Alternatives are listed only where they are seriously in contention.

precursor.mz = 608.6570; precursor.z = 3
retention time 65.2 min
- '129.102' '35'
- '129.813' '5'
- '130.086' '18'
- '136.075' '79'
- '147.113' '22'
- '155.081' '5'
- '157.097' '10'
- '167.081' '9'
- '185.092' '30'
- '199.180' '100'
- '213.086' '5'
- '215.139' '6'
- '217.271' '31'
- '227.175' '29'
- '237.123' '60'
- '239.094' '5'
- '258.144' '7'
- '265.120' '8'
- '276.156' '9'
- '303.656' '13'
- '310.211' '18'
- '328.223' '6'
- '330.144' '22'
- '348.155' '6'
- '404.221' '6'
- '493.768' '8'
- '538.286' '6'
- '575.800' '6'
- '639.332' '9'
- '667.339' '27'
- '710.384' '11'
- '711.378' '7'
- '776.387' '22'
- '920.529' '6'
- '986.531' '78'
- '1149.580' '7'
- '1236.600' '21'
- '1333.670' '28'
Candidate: LITYPSYPLHTYVEK
Confidence: high
Competing matches: none close
Formula: C88H130N18O24
Theoretical neutral mass: 1822.9505 Da
Precursor mass error: -0.7 ppm
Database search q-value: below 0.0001
From protein: Dihydrodipicolinate reductase (IGS65_005290, A0AAX1JZJ1)
Species: Streptococcus mutans
Precursor neutral mass: 1822.949 Da
Order not fixed by the main ion series: P5-S6, P8-L9, Y12-V13
Peak annotations: 147.11 -> y1; 276.16 -> y2; 538.29 -> y4; 639.33 -> y5; 776.39 -> y6; 986.53 -> y8; 493.77 -> y8²⁺; 1149.58 -> y9; 1333.67 -> y11; 667.34 -> y11²⁺; 227.18 -> b2; 328.22 -> b3; 129.10 -> y1-H2O; 130.09 -> y1-NH3; 258.14 -> y2-H2O; 310.21 -> b3-H2O; 199.18 -> a2; 157.10 -> int PS-CO; 167.08 -> int PS-H2O; 185.09 -> int PS; 215.14 -> int IT; 237.12 -> int TY-CO; 265.12 -> int TY; 330.14 -> int YPS-H2O; 348.16 -> int YPS; 711.38 -> int PLHTYV; 136.08 -> imm(Y)

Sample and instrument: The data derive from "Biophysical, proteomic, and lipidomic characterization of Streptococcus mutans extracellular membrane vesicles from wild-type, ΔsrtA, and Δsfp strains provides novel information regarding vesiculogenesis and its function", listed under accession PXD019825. Sample from Streptococcus mutans serotype C. Recorded for this sample: material: cytoplasmic membrane; medium: Terleckyj defined medium; genotype: wild type. The protease here was trypsin. MS/MS acquired on Q Exactive HF.